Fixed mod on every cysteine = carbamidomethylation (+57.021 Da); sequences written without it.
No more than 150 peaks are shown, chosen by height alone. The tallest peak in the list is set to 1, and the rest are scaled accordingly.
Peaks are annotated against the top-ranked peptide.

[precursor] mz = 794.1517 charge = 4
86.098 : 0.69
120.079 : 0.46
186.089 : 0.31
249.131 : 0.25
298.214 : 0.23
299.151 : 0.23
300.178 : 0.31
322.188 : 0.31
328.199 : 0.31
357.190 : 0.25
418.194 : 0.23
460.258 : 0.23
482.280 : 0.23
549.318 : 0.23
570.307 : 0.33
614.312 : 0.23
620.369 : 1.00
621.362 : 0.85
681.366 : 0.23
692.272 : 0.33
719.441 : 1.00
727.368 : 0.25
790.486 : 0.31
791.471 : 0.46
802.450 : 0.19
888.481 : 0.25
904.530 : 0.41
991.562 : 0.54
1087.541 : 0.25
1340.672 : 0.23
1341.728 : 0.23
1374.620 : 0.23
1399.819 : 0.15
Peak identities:
- 86.098: imm(L/I)
- 120.079: imm(F)
- 322.188: y2
- 727.368: y13++
- 298.214: b3
- 460.258: internal FAQL
- 549.318: y4
- 1340.672: y12
- 1374.620: b13
Leading candidate: LALVDAGTGECWTFAQLDAYSNAVANLFR - low

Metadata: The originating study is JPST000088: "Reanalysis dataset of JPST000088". Species of origin: Homo sapiens. Proteolysis was carried out with trypsin. Acquisition instrument: TripleTOF 5600.